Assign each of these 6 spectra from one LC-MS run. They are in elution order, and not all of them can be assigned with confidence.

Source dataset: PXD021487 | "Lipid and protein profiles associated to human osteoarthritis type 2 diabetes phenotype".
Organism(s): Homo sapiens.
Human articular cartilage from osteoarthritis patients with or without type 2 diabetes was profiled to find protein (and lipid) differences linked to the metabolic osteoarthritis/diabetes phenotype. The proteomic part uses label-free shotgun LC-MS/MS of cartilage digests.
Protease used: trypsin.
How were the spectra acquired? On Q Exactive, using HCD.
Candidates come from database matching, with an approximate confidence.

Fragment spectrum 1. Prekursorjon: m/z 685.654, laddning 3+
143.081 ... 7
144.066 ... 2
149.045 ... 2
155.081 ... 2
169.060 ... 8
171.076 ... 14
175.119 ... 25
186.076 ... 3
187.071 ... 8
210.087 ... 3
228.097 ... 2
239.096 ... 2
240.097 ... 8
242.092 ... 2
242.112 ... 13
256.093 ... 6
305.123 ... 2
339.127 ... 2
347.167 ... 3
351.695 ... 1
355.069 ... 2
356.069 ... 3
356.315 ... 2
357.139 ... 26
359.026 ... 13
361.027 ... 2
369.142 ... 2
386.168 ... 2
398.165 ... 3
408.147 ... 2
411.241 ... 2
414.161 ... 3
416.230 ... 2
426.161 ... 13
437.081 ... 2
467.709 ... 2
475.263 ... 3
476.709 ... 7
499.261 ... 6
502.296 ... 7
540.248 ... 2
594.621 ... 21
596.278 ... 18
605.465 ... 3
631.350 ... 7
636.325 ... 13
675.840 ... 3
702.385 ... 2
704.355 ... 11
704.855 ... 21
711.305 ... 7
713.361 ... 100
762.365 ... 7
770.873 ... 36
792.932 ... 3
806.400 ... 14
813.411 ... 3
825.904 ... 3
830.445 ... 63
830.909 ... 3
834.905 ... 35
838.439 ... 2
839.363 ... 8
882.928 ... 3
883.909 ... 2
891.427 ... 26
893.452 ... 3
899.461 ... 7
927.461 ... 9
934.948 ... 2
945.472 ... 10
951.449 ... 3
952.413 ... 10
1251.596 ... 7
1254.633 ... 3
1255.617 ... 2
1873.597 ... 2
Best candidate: EGSP(ox)GADGPP(ox)GRDGAAGVKGDR
Match probability: 0.75
Interpreted peaks:
y15^2+	713.36
y9	830.45
y16^2+	770.87
y18^2+	834.91
int(P(ox)GAD)	357.14
y19^2+	891.43
y1	175.12
y19^3+	594.62
y15-NH3^2+	704.86
int(PP(ox)GRDG)	596.28
int(P(ox)G)	171.08
y17^2+	806.40
b5-H2O	426.16
int(P(ox)GA)	242.11
y13^2+	636.33
y15-H2O^2+	704.36
y10	945.47
y10-H2O	927.46
b2-H2O	169.06
b2	187.07
y16-NH3^2+	762.37
y6	631.35
int(AA)	143.08
b3-H2O	256.09
y14-H2O^2+	675.84
y3	347.17
y18-H2O^2+	825.90
y4	475.26
int(P(ox)GADG)	414.16
b4-H2O	369.14
y20^2+	934.95
y7	702.39
int(GP)	155.08
y7^2+	351.70

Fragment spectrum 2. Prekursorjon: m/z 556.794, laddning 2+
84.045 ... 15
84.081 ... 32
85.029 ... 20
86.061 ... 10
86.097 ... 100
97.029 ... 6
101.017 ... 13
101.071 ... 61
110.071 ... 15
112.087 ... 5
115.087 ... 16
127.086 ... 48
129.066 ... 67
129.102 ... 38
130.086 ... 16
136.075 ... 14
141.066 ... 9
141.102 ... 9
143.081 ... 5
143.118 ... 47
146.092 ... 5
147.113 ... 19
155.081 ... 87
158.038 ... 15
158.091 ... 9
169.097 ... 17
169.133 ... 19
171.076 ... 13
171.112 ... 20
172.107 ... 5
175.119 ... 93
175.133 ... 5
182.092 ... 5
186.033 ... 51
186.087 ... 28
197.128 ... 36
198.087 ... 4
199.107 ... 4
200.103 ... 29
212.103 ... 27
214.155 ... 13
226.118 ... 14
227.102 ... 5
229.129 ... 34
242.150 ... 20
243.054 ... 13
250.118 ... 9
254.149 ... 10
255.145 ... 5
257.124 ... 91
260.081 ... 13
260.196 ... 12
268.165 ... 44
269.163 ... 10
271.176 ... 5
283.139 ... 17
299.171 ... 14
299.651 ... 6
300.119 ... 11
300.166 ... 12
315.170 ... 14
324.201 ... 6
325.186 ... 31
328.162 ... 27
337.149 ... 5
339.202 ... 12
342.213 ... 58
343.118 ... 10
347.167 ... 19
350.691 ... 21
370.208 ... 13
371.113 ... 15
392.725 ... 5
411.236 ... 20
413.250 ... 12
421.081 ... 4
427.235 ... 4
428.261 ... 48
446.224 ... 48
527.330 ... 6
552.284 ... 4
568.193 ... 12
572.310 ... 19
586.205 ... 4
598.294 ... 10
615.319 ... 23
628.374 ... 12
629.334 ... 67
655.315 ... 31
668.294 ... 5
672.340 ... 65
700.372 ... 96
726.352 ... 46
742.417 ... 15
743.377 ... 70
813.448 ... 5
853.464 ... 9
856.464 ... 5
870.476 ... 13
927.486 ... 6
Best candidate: GAAGIAGPK(carb)GDR
Match probability: 0.90
Theoretical neutral mass: 1111.5734 Da
Source protein: Collagen alpha-1(II) chain (COL2A1, P02458)
Interpreted peaks:
imm L/I	86.10
y1	175.12
b4	257.12
y7	743.38
b2	129.07
y6	672.34
a2	101.07
a5	342.21
y7-NH3	726.35
a4	229.13
y6-NH3	655.32
b3	200.10
y6-NH3^2+	328.16
y5	615.32
int(AGI)	242.15
y3	347.17
int(GIAG)	299.17
int(AGP)	226.12
b5	370.21
int(IAGP)	339.20
y5-NH3	598.29
y1-NH3	158.09
a3	172.11
imm R-NH3	112.09
y8	856.46
b3-H2O	182.09

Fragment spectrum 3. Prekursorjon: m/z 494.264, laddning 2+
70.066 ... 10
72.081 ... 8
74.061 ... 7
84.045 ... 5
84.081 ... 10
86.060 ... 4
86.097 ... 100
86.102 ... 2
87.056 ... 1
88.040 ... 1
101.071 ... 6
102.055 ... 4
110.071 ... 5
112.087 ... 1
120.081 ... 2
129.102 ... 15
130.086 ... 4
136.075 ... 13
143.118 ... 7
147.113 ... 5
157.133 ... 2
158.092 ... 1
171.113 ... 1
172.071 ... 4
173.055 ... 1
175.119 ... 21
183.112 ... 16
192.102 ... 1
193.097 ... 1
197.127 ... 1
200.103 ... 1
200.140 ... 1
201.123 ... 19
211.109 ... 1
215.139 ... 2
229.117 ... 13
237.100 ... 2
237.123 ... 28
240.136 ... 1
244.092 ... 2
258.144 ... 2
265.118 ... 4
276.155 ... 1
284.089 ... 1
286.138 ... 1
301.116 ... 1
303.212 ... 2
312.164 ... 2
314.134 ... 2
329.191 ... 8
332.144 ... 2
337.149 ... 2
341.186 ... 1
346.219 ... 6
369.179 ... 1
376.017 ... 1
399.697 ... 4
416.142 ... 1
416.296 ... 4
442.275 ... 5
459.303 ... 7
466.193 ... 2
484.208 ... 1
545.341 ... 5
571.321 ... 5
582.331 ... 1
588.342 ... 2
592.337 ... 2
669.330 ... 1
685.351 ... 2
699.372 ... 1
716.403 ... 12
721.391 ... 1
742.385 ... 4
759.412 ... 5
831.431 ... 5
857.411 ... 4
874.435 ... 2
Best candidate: LDGNEIK(carb)R
Match probability: 0.90
Theoretical neutral mass: 986.5145 Da
Source protein: Fibromodulin (FMOD, Q06828)
Interpreted peaks:
imm L/I	86.10
y1	175.12
a2	201.12
b2	229.12
y2-NH3	329.19
y3	459.30
y2	346.22
y6	759.41
imm E-H2O	84.05
y3-NH3	442.28
y4-NH3	571.32
y6-NH3	742.39
int(GN)	172.07
imm E	102.06
y7-NH3	857.41
y4	588.34
y7	874.44
a3	258.14
int(NE)	244.09
b3	286.14
int(DG)	173.06
imm D	88.04
imm N	87.06
int(GNE)	301.12
int(DGNE)	416.14
y1-NH3	158.09
imm R-NH3	112.09
b2-H2O	211.11

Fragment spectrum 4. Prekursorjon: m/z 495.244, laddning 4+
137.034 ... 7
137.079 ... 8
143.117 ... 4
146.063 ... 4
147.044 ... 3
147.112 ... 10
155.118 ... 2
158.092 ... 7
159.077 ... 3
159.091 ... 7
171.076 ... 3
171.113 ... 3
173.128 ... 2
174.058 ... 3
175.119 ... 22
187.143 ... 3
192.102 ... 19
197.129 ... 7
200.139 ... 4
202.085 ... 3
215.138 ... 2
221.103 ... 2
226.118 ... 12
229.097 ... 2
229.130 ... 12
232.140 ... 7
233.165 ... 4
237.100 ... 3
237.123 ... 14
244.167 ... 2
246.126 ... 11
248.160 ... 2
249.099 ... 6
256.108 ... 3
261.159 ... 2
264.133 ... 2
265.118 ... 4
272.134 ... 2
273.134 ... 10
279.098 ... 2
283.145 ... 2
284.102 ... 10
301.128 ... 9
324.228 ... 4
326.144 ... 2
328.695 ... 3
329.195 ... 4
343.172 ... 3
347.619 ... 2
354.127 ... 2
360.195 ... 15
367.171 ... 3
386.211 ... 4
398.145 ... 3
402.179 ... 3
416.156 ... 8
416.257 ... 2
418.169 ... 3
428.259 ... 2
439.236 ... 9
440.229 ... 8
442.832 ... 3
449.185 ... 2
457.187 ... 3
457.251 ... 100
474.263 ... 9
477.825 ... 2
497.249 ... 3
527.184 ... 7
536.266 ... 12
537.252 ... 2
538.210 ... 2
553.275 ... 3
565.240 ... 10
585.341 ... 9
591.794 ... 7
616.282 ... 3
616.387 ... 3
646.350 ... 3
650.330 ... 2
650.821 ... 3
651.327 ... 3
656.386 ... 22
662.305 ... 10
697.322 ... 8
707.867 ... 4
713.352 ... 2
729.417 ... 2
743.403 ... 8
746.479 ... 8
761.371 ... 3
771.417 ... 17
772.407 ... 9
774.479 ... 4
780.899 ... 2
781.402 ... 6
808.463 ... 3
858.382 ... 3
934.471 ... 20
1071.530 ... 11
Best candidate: YTH(ox)FLTQHYDAKPQGR
Match probability: 0.90
Theoretical neutral mass: 1976.9493 Da
Source protein: Angiogenin (ANG, P03950)
Interpreted peaks:
y4	457.25
y1	175.12
y6	656.39
y8	934.47
y7	771.42
y3	360.20
a2	237.12
int(PQ)	226.12
y4^2+	229.13
y9^2+	536.27
y9	1071.53
b4	565.24
int(H(ox)F-CO)	273.13
int(H(ox)F)	301.13
y5	585.34
int(HYD)	416.16
y4-NH3	440.23
b11^2+	697.32
y1-NH3	158.09
y10-NH3^2+	591.79
y2	232.14
int(LT-H2O)	197.13
int(AK)	200.14
b2	265.12
int(FL-CO)	233.17
y7^2+	386.21
int(TH(ox)F)	402.18
y6^2+	328.70
y11^2+ 13C	651.33
y11^2+	650.82
b3	418.17
int(LT-CO)	187.14
y3-NH3	343.17
int(TQH)	367.17
y13^2+	780.90
int(FL)	261.16
int(YD)	279.10
int(LT)	215.14

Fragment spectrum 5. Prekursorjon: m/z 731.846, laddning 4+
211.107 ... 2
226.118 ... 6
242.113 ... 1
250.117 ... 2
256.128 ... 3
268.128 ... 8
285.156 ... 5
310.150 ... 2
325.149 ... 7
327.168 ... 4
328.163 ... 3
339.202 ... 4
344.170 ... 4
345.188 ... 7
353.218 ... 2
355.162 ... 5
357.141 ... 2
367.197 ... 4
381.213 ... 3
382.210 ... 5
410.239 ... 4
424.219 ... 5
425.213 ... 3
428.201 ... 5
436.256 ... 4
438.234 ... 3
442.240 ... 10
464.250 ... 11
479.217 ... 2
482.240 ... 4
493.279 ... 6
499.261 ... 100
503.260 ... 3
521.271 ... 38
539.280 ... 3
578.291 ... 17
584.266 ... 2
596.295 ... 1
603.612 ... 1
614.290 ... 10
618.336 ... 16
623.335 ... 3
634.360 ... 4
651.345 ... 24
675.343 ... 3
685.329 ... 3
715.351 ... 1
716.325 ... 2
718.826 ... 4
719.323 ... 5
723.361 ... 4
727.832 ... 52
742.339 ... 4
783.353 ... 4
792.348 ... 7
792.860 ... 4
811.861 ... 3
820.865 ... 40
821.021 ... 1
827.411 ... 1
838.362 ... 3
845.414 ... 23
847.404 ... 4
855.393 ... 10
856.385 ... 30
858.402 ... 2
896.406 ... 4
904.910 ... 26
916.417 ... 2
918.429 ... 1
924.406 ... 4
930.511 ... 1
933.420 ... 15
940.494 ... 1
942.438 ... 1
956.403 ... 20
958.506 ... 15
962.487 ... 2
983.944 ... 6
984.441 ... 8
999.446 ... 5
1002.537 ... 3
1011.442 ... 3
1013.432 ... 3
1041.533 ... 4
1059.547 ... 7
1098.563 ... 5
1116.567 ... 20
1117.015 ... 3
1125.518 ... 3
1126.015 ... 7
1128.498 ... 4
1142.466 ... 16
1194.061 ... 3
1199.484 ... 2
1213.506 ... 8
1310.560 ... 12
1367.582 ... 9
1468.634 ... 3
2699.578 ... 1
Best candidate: GPP(ox)GPVGPP(ox)GLTGPAGEP(ox)GREGSP(ox)GADGPP(ox)GR
Match probability: 0.70
Interpreted peaks:
y5	499.26
y15^2+	727.83
y17^2+	820.87
b6	521.27
y18^2+	856.39
y19^2+	904.91
b10	845.41
b13	1116.57
b7	578.29
b11	958.51
y20^2+	933.42
int(PP(ox)GPV)	464.25
y4	442.24
y9	855.39
y6	614.29
y21^2+ 13C	984.44
b3	268.13
b4	325.15
b12	1059.55
y24^2+ 13C	1126.02
y16^2+	792.35
y3	345.19
y21^2+	983.94
int(GPA)	226.12
a6	493.28
y15-NH3^2+	719.32
int(PAGE)	355.16
y11	999.45
b13-H2O	1098.56
y9^2+	428.20
int(P(ox)GPVG)	424.22
y8	742.34
b12-H2O	1041.53
int(TGPA)	327.17
y12	1128.50
int(P(ox)GPV)	367.20
y5-NH3	482.24
y15-H2O^2+	718.83
y16-H2O^2+	783.35
y24-NH3^2+	1117.02
y24^2+	1125.52
y17-H2O^2+	811.86
y7	685.33
int(PP(ox)GLTG)	539.28
b8	675.34
int(PP(ox)GL)	381.21
b6-H2O	503.26
y3-NH3	328.16
int(TGP)	256.13
y4-NH3	425.21
y9-NH3	838.36
b3-H2O	250.12
int(GEP(ox)G)	357.14
int(PP(ox))	211.11
b10-H2O	827.41
b11-H2O	940.49
int(P(ox)GA)	242.11
y19^3+	603.61

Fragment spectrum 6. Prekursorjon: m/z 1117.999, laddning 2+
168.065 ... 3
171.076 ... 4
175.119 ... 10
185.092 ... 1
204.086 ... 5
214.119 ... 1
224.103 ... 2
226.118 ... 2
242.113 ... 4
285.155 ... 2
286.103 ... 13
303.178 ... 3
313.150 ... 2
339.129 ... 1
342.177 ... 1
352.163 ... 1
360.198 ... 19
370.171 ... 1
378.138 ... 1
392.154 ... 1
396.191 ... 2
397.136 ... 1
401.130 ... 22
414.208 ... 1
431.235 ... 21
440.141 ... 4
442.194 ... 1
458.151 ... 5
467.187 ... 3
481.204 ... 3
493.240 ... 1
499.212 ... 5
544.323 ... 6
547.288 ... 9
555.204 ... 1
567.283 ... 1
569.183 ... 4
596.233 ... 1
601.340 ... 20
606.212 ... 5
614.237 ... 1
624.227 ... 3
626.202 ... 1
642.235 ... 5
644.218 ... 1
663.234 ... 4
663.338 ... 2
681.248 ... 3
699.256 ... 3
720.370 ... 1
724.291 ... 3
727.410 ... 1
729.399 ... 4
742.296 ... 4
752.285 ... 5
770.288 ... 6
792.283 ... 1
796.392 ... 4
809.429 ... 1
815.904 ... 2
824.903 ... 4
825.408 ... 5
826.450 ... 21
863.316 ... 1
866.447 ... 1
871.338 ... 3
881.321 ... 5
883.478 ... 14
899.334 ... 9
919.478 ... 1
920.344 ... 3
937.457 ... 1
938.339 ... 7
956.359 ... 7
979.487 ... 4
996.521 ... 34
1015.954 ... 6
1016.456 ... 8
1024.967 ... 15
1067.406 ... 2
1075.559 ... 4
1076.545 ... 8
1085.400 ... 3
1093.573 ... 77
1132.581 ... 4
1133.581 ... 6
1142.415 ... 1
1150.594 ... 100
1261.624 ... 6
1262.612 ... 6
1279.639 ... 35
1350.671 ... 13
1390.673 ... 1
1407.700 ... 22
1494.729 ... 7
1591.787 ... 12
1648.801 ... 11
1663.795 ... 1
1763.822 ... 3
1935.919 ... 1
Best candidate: GEP(ox)GDDGPSGAEGPP(ox)GPQGLAGQR
Match probability: 0.70
Interpreted peaks:
y12	1150.59
y11	1093.57
y13	1279.64
y10	996.52
int(P(ox)GDD)	401.13
y15	1407.70
y4	431.24
y8	826.45
y6	601.34
y3	360.20
y22^2+	1024.97
y9	883.48
int(P(ox)GD)	286.10
y14	1350.67
y17	1591.79
y18	1648.80
y1	175.12
y11-NH3	1076.55
y22-NH3^2+	1016.46
y16	1494.73
b11	956.36
b11-H2O	938.34
y13-NH3	1262.61
y13-H2O	1261.62
y5	544.32
y22-H2O^2+	1015.95
y18^2+ 13C	825.41
int(PSGAEG)	499.21
int(P(ox)GDDG)	458.15
y17^2+	796.39
y18^2+	824.90
b6-H2O	569.18
int(P(ox)G)	171.08
y10-NH3	979.49
int(GPS)	242.11
y7	729.40
y2	303.18
b12	1085.40
y19	1763.82
int(PSGA)	313.15
int(GPS-H2O)	224.10
int(PQ)	226.12
y18-H2O^2+	815.90
int(PP(ox)GPQ)	493.24
b13	1142.42
int(P(ox)GDDGP)	555.20
b7	644.22
y9-NH3	866.45
y4-NH3	414.21
int(PSGAE)	442.19
y8-NH3	809.43
y15-NH3	1390.67
b4-H2O	339.13
b7-H2O	626.20
y12-NH3^2+	567.28
int(PS)	185.09